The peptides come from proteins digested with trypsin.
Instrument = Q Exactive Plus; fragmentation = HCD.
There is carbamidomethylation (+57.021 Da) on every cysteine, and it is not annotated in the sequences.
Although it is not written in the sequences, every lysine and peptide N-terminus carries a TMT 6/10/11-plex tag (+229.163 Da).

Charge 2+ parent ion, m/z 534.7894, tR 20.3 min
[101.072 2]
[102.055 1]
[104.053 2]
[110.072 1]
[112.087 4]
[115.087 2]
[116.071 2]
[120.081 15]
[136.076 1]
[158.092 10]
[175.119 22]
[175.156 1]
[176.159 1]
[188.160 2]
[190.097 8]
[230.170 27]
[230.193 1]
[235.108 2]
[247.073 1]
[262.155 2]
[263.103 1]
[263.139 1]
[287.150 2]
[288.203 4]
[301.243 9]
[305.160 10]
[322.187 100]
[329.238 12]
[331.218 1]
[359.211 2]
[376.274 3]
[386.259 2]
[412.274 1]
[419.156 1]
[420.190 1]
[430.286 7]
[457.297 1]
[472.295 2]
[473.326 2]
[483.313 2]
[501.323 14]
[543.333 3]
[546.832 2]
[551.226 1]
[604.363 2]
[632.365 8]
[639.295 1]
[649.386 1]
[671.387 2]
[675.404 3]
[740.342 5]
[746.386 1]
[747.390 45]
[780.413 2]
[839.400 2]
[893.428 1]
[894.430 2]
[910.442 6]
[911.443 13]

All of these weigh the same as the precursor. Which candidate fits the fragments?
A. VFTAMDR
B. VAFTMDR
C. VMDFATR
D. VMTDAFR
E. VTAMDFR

VTAMDFR (E). b and y ions with a match: 3 for A, 3 for B, 3 for C, 5 for D and 9 for E.

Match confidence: 99%
Fragment annotation:
  322.19 y2+
  747.39 b5+
  230.17 whole tag
  175.12 y1+
  120.08 F immonium
  501.32 b3+
  329.24 b1+
  305.16 y2-NH3+
  158.09 y1-NH3+
  301.24 a1+
  632.37 b4+
  430.29 b2+
  740.34 y6+
  112.09 R-NH3 immonium
  473.33 a3+
  104.05 M immonium
  235.11 internal DF-CO
  483.31 b3-H2O+
  263.10 internal DF
  420.19 y3-NH3+
  639.30 y5+
  419.16 internal TAMD
  412.27 b2-H2O+
  247.07 internal MD
  551.23 y4-NH3+